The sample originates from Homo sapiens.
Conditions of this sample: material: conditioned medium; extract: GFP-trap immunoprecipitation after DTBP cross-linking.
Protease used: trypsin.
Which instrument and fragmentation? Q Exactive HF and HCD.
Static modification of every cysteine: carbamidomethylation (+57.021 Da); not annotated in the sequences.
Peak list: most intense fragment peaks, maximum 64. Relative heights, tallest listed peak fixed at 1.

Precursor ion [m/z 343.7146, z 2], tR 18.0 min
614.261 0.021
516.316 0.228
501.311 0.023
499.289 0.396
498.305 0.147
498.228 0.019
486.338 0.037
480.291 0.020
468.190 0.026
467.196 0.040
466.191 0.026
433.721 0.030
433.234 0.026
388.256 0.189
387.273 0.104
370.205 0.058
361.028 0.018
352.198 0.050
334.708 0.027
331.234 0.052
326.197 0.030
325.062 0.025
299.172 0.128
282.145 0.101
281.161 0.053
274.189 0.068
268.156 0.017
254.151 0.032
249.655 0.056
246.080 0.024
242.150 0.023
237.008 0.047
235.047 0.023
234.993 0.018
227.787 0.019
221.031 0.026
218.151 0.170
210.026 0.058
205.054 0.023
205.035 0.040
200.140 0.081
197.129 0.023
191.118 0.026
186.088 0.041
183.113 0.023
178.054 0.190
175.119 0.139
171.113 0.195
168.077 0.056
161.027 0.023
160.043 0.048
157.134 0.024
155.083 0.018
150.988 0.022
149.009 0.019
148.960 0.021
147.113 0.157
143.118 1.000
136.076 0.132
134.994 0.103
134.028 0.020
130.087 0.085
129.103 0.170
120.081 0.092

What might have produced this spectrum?
GIQGLAK - 95%

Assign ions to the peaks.
y1-H2O at 129.103, y1-NH3 at 130.087, a2 at 143.118, y1 at 147.113, b2 at 171.113, int(QG) at 186.088, y2-H2O at 200.140, y2 at 218.151, int(IQ) at 242.150, b3-H2O at 281.161, b3-NH3 at 282.145, b3 at 299.172, y3 at 331.234, precursor-H2O^2+ at 334.708, y4 at 388.256, y5-NH3 at 499.289, y5 at 516.316